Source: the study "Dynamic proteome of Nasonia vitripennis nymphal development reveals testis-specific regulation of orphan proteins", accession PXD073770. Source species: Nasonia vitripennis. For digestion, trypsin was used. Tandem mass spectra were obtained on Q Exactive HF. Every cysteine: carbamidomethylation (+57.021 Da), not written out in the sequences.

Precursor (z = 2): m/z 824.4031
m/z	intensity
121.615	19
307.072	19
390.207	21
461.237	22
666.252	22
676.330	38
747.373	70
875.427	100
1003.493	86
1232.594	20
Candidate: ISTNTQQQANTANTR, probability 90%
Theoretical neutral mass: 1646.7972 Da; Mass error: -3.4 ppm; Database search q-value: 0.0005; Protein: HDAg domain-containing protein (A0A7M7G373); Protein positions: 400-414; Species: Nasonia vitripennis; Measured neutral mass: 1646.792 Da
Assigned peaks: 390.207 y3 | 676.330 y6 | 747.373 y7 | 875.427 y8 | 1003.493 y9 | 1232.594 y11